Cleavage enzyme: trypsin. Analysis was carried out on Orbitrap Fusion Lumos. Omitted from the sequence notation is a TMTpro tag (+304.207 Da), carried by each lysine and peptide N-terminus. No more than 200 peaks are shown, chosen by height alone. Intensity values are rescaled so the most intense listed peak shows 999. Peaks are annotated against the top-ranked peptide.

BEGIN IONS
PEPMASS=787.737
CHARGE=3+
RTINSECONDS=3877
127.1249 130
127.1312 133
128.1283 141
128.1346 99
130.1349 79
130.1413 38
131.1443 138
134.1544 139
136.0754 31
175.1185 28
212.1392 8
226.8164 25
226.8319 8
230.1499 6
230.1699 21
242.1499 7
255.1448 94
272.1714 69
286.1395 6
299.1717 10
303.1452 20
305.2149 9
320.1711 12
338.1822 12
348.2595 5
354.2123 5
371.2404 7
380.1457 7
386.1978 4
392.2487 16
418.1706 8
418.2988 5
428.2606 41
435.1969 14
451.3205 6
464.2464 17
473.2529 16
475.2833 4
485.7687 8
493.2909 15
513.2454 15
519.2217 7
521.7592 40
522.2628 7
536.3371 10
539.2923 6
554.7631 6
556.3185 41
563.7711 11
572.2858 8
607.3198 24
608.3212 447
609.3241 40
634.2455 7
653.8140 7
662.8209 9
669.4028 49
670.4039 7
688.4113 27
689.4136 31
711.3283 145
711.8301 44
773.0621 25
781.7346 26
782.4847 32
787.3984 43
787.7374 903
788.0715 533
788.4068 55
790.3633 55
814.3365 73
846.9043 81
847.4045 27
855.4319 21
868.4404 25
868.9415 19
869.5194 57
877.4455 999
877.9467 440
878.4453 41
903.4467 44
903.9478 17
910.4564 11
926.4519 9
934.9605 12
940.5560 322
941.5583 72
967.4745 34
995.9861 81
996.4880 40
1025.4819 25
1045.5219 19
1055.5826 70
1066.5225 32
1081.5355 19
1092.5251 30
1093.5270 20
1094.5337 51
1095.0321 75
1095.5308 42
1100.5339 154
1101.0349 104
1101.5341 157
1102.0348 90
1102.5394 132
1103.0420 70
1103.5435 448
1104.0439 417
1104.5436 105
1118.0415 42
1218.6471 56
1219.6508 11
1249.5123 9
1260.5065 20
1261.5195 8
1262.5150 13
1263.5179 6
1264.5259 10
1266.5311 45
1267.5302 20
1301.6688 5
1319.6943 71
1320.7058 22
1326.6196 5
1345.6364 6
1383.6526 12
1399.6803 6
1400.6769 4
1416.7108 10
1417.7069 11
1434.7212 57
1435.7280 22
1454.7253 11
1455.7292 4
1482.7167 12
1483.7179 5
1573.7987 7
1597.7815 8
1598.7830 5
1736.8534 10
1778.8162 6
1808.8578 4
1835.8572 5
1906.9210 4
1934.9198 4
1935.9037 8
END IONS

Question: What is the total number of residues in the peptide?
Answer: It has 18 residues.

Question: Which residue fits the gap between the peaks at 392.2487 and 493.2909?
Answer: The distance between the peaks is 101.0422, which fits the residue mass of threonine (T), 101.0477.

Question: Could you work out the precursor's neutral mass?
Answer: Taking the proton mass 1.00728 off the m/z and then multiplying by 3 gives 2360.189 Da.

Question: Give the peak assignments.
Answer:
127.1249  tag reporter
127.1312  tag reporter
128.1283  tag reporter
128.1346  tag reporter
130.1349  tag reporter
130.1413  tag reporter
131.1443  tag reporter
134.1544  tag reporter
136.0754  immonium Y
175.1185  y1
242.1499  LQ internal
255.1448  y2-NH3
272.1714  y2
299.1717  LQG internal
305.2149  whole tag
320.1711  YR internal
354.2123  y3-NH3
371.2404  y3
380.1457  TDY internal
392.2487  b1
428.2606  y4
435.1969  DYR internal
464.2464  b5^2
475.2833  b2-H2O
493.2909  b2
513.2454  b6-NH3^2
521.7592  b6^2
522.2628  b6^2+i
539.2923  y5-NH3
556.3185  y5
563.7711  b7-NH3^2
572.2858  b7^2
608.3212  b3
609.3241  b3+i
653.8140  b8^2
669.4028  y6
670.4039  y6+i
711.3283  b9^2
711.8301  b9^2+i
781.7346  precursor-H2O^3
782.4847  y7
787.7374  precursor^3
788.0715  precursor^3+i
788.4068  precursor^3+2i
790.3633  b11^2
846.9043  b12^2
847.4045  b12^2+i
868.4404  y15-H2O^2
868.9415  y15-H2O^2+i
869.5194  y8
877.4455  y15^2
877.9467  y15^2+i
878.4453  y15^2+2i
903.4467  b13^2
903.9478  b13^2+i
910.4564  b5-NH3
926.4519  y16-NH3^2
934.9605  y16^2
940.5560  y9
941.5583  y9+i
967.4745  b14^2
995.9861  b15^2
996.4880  b15^2+i
1025.4819  b6-NH3
1045.5219  b16^2
1055.5826  y10
1218.6471  y11
1219.6508  y11+i
1319.6943  y12
1320.7058  y12+i
1416.7108  y13-H2O
1417.7069  y13-H2O+i
1434.7212  y13
1435.7280  y13+i
1573.7987  y14-NH3
1736.8534  y15-NH3

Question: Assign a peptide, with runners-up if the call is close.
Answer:
#1 STDYRDTYDASLLQGVPR (0.99)

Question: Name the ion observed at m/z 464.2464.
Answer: The peak at m/z 464.2464 is assigned to b5^2, which represents the first 5 residues (STDYR), charge 2+.

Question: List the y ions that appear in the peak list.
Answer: y1, y2, y3, y4, y5, y6, y7, y8, y9, y10, y11, y12, y13, y15 and y16.

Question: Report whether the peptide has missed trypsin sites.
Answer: The number of missed sites is 1: after R5.